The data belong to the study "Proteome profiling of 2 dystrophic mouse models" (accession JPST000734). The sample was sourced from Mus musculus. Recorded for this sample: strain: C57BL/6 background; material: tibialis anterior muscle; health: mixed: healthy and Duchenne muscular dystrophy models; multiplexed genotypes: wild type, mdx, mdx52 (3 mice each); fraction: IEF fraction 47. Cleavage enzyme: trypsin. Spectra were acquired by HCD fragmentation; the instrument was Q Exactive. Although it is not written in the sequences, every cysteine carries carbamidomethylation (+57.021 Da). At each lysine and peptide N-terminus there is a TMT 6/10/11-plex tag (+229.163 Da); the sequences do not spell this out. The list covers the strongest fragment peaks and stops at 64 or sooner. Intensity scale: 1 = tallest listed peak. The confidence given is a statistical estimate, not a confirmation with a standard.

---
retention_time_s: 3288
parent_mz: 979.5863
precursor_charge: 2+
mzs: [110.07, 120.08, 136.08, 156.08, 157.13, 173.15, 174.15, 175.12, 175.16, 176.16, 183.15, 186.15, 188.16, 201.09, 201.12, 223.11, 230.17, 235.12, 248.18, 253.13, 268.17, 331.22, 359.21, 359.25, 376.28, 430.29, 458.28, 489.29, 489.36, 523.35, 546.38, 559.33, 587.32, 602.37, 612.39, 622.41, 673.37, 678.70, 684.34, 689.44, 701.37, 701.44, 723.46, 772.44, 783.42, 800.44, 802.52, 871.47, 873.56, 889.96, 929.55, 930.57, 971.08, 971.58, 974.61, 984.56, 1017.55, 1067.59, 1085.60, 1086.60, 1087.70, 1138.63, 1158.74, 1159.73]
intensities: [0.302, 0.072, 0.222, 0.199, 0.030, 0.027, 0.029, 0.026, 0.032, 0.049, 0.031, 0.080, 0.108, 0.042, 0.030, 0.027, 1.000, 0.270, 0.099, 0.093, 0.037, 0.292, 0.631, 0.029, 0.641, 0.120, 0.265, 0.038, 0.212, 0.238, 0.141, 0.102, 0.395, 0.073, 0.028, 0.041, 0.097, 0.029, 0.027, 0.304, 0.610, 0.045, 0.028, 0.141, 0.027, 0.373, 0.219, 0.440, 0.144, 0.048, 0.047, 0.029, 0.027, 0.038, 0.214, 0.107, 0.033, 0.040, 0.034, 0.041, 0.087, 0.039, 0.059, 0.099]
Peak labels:
- 376.28: y(1) +K
- 489.36: y(2) +L
- 546.38: y(3) +G
- 689.44: y(4) +E[+14.0157]
- 802.52: y(5) +L
- 873.56: y(6) +A
- 974.61: y(7) +T
- 1087.70: y(8) +I
- 359.21: b(1) +E
- 458.28: b(2) +V
- 587.32: b(3) +E
- 701.37: b(4) +N
- 800.44: b(5) +V
- 871.47: b(6) +A
- 984.56: b(7) +I
- 1085.60: b(8) +T
- 359.25: y(1)-NH3
- 684.34: b(4)-NH3
- 783.42: b(5)-NH3
- 1067.59: b(8)-H2O
- 1138.63: b(9)-H2O
- 331.22: a(1)
- 430.29: a(2)
- 559.33: a(3)
- 673.37: a(4)
- 772.44: a(5)
- 971.08: parent-NH3++
- 201.09: int(E[+14.0157]G)
- 230.17: intact tag
- 971.58: parent-NH3++ isotope
- 1086.60: b(8) isotope
Suggested sequence: EVENVAITALE[+14.0157]GLK, probability 90%
Mods: methylation on E11; Theoretical neutral mass: 1957.1501 Da; Precursor mass error: +4.0 ppm; Cleavages seen: 13 of 13; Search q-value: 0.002; Protein's organism: Mus musculus